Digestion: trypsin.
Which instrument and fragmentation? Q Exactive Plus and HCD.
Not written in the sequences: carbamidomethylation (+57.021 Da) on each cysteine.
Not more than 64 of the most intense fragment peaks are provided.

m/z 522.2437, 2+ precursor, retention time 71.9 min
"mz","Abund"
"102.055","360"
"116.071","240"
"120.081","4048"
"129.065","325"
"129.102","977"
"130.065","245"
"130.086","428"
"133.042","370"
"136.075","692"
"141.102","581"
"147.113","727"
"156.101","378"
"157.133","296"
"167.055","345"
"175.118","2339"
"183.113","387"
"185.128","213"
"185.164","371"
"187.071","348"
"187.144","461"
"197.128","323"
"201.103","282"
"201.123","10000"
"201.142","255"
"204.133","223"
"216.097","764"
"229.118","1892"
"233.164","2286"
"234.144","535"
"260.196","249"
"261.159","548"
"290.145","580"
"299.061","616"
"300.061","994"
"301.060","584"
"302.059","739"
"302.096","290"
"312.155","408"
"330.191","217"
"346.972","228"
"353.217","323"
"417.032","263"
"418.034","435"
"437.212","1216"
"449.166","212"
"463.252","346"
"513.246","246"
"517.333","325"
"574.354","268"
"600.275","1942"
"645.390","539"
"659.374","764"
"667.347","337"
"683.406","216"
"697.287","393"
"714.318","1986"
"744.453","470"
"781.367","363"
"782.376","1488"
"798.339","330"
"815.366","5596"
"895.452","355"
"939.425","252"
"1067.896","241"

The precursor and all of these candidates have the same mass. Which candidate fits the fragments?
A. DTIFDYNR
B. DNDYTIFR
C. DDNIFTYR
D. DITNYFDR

D. b and y ions matched: 2 for A, 1 for B, 1 for C and 7 for D.

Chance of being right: 0.99
Fragment matches: 120.081 immonium F, 136.075 immonium Y, 175.118 y1, 201.123 a2, 216.097 internal TN, 229.118 b2, 290.145 y2, 312.155 b3-H2O, 437.212 y3, 600.275 y4, 697.287 y5-NH3, 714.318 y5, 798.339 y6-NH3, 815.366 y6